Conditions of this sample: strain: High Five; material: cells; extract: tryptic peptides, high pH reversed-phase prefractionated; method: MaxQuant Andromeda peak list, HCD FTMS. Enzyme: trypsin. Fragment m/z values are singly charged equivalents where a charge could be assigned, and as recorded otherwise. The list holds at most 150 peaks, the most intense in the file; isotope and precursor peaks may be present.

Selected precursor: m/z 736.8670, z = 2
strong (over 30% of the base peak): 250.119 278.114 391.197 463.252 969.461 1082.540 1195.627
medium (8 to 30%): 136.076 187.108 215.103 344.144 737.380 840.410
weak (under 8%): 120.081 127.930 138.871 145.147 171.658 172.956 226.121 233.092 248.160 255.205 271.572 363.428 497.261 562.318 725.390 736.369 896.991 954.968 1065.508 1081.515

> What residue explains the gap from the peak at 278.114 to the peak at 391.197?
For a gap of 113.083, the match is leucine or isoleucine (L/I), with residue mass 113.084.

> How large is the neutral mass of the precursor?
Multiplying (m/z − 1.00728) by 2 gives a neutral mass of 1471.719 Da.

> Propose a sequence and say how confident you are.
1. NYLLEDYVSQTK, very high, 99%

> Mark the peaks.
ion	m/z
a2	250.119
y9	1082.540
y10	1195.627
b3	391.197
y8	969.461
b2	278.114
y4	463.252
imm. Y	136.076
internal-VS	187.108
y7	840.410
y2	248.160
y5	562.318
y9-NH3	1065.508
y6	725.390